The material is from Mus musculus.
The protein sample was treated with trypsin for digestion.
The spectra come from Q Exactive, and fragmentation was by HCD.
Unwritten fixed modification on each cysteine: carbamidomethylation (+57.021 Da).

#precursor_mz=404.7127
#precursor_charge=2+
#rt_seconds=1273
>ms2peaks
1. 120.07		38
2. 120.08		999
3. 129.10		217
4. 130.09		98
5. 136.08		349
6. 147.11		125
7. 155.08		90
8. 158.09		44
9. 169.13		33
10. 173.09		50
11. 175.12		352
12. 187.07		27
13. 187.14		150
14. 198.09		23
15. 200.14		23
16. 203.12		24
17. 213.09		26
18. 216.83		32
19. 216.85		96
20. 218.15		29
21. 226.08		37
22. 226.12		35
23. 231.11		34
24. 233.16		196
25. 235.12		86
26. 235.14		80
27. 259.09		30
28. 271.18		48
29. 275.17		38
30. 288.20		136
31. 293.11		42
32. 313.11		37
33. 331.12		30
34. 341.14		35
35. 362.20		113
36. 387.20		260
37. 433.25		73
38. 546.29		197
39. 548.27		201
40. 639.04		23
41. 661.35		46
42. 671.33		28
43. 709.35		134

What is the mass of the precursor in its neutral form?
807.411 Da, obtained as 2 × (m/z − 1.00728).

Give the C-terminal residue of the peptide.
Lysine (K).

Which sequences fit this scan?
FLDASGAK, 0.99

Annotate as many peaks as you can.
147.11 -> y1; 218.15 -> y2; 275.17 -> y3; 362.20 -> y4; 433.25 -> y5; 548.27 -> y6; 661.35 -> y7; 129.10 -> y1-H2O; 130.09 -> y1-NH3; 200.14 -> y2-H2O; 173.09 -> y4-NH3²⁺; 233.16 -> a2; 187.07 -> DA internal; 331.12 -> DASG internal; 120.08 -> imm. F

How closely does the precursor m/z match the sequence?
Since the calculated m/z is 404.7136, the error works out to -2.3 ppm.